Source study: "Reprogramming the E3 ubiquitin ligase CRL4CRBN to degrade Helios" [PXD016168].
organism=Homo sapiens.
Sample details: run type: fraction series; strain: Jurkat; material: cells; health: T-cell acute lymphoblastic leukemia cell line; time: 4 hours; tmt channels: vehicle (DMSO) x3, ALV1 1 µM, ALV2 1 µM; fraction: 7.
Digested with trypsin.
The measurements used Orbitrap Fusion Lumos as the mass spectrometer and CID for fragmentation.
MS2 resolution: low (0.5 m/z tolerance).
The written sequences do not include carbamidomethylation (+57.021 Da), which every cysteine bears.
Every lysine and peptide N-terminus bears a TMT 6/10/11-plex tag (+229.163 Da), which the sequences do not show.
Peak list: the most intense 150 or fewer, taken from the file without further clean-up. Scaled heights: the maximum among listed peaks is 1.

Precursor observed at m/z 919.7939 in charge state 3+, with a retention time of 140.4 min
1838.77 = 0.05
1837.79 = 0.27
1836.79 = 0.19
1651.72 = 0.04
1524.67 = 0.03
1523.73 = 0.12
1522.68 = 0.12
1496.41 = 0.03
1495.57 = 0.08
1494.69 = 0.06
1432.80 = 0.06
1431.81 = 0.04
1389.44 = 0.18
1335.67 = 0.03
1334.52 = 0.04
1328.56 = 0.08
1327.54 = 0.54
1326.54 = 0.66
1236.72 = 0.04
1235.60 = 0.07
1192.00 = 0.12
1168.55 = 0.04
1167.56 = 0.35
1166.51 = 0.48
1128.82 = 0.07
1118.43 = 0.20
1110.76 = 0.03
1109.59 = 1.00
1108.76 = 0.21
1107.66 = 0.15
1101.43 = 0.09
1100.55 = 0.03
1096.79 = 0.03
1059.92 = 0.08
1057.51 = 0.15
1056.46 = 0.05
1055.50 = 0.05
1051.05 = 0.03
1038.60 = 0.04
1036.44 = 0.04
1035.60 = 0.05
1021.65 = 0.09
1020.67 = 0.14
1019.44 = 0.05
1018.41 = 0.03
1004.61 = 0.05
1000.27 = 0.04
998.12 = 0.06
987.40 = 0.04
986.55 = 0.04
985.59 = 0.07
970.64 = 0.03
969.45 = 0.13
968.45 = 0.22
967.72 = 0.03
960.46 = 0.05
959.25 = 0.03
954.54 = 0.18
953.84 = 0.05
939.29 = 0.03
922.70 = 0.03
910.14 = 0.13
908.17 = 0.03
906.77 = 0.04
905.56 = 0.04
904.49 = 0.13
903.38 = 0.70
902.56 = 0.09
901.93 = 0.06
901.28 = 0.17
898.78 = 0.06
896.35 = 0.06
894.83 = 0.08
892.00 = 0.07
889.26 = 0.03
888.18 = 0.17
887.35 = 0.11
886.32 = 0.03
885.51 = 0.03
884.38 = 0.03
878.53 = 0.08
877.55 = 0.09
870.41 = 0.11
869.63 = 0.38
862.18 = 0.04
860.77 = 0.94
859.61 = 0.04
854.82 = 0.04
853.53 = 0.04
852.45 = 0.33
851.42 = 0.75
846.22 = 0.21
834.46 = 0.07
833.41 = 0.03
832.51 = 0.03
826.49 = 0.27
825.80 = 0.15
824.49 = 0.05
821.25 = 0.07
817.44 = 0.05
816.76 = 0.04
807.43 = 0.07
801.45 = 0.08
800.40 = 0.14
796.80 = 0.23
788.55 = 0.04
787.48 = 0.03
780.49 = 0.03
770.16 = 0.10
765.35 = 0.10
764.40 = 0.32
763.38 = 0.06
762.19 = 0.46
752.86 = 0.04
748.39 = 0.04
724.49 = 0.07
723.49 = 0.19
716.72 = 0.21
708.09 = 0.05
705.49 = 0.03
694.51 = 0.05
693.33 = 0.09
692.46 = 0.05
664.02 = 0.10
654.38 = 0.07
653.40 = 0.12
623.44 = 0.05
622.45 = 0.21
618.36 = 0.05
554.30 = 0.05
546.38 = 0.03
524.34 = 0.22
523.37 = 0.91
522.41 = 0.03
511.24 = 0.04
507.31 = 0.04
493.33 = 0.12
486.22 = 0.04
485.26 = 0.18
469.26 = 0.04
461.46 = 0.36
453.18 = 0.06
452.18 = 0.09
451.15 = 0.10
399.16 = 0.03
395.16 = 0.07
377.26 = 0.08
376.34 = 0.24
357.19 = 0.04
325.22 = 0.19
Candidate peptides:
1. SCSEASPSMCPVQSVPTTVFK: confident, 99%
Modifications: only the fixed ones; Backbone bonds with an ion: 15 of 20; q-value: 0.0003; Taxon: Homo sapiens; Neutral mass: 2756.360 Da; Order not shown by the fragments: S1-E4, P7-S8, P11-V12
Fragment annotation: 376.34 -> y1 | 377.26 -> y1 isotope | 461.46 -> y6++ | 523.37 -> y2 | 524.34 -> y2 isotope | 622.45 -> y3 | 623.44 -> y3 isotope | 664.02 -> b10++ | 693.33 -> b4 | 694.51 -> b4 isotope | 705.49 -> y4-H2O | 716.72 -> y11++ | 723.49 -> y4 | 724.49 -> y4 isotope | 762.19 -> b12++ | 764.40 -> b5 | 765.35 -> b5 isotope | 796.80 -> y12++ | 824.49 -> y5 | 825.80 -> b13++ | 833.41 -> b6-H2O | 851.42 -> b6 | 852.45 -> b6 isotope | 862.18 -> y13++ | 869.63 -> b14++ | 910.14 -> b15-H2O++ | 1020.67 -> y7 | 1021.65 -> y7 isotope | 1035.60 -> b8 | 1036.44 -> b8 isotope | 1107.66 -> y8 | 1118.43 -> b19++ | 1166.51 -> b9 | 1167.56 -> b9 isotope | 1192.00 -> b20++ | 1326.54 -> b10 | 1327.54 -> b10 isotope | 1431.81 -> y11 | 1522.68 -> b12 | 1523.73 -> b12 isotope | 1836.79 -> b15 | 1837.79 -> b15 isotope